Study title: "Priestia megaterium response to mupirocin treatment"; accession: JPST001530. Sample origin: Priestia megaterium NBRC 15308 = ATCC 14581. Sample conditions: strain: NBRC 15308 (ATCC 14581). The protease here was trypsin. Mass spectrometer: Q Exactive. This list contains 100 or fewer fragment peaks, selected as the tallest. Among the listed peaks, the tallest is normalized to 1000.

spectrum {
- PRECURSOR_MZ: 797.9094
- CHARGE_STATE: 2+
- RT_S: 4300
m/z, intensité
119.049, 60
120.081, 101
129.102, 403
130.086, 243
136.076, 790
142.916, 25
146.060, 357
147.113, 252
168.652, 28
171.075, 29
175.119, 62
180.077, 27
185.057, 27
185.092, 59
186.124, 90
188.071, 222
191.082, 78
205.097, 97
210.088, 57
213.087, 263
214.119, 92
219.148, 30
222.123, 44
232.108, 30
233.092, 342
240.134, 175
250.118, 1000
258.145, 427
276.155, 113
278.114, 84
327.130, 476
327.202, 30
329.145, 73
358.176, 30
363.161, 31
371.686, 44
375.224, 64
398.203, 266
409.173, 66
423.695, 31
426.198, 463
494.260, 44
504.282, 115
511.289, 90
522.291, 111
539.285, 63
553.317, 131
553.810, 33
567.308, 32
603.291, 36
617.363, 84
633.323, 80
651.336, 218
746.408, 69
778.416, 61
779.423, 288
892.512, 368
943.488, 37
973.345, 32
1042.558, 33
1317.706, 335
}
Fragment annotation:
147.113: y1 +K
276.155: y2 +E
375.224: y3 +V
522.291: y4 +F
651.336: y5 +E
779.423: y6 +K
892.512: y7 +I
553.317: y9^2 +NV
1317.706: y11 +PD
278.114: b2 +NY
129.102: y1-H2O
130.086: y1-NH3
258.145: y2-H2O
504.282: y4-H2O
633.323: y5-H2O
250.118: a2
185.092: internal PD-CO
186.124: internal NV-CO
213.087: internal PD
214.119: internal NV
327.130: internal PDN
327.202: internal NVI
329.145: internal DNV
426.198: internal PDNV
539.285: internal PDNVI
120.081: imm F
136.076: imm Y
Hits:
- NYPDNVIKEFVEK, probability 99%
Molecular formula: C73H111N17O23
Monoisotopic mass: 1593.8039 Da
Mass error: +0.2 ppm
Matched intensity: 71%
Bond coverage: 9 of 12
Protein match: Pyruvate carboxylase (pyc, A0A0B6AIT7)
Position in protein: 626-638
Species: Priestia megaterium
Precursor neutral mass: 1593.804 Da